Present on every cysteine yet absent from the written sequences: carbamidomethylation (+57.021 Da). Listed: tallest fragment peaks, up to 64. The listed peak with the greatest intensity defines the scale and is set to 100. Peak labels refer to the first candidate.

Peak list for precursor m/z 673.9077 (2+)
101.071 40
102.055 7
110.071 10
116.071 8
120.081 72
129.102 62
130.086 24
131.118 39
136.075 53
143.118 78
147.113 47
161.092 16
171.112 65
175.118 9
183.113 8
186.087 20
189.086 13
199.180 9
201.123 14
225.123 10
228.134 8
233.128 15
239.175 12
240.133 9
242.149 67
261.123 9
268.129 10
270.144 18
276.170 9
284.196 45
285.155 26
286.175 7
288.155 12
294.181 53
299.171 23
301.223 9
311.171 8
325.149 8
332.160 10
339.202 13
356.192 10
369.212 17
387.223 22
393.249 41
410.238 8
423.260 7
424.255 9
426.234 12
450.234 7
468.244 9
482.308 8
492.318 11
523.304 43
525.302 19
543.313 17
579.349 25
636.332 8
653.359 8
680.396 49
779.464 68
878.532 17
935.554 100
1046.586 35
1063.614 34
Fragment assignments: 101.07: immonium Q | 120.08: immonium F | 129.10: y(1)-H2O | 130.09: y(1)-NH3 | 143.12: a(2) | 147.11: y(1) | 161.09: internal TS-CO | 171.11: b(2) | 183.11: internal VT-H2O | 186.09: internal QG | 189.09: internal TS | 201.12: internal VT | 242.15: internal IQ | 270.14: internal VTS-H2O | 276.17: y(2)-H2O | 284.20: b(3) | 285.16: internal QGV | 286.18: internal SVV | 288.16: internal VTS | 294.18: y(2) | 299.17: internal IQG | 387.22: internal VVTS | 393.25: y(3) | 492.32: y(4) | 523.30: y(10)-H2O++ | 579.35: y(5) | 680.40: y(6) | 779.46: y(7) | 878.53: y(8) | 935.55: y(9) | 1046.59: y(10)-NH3 | 1063.61: y(10)
Interpretation: GLIQGVVTSVVFK (high)
Chemical formula: C63H107N15O17
Error: +2.9 ppm
Intensity explained: 74%
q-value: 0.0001
Protein match: Spermidine/putrescine import ATP-binding protein PotA (potA, L7VNI4)
Protein's organism: Thermoclostridium stercorarium
Measured neutral mass: 1345.801 Da

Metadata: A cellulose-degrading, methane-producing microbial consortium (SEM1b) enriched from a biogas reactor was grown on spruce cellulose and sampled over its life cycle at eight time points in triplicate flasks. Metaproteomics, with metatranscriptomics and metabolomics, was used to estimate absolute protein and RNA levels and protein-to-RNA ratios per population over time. Experimental condition: organism: SEM1b microbial consortium (Ruminiclostridium thermocellum, Coprothermobacter proteolyticus, Methanothermobacter thermautotrophicus and others); material: cells from culture; medium: spruce cellulose medium; time: 13 h. Peptides were produced with trypsin as the protease. The peptide ions were fragmented by HCD; the mass spectrometer was Q Exactive.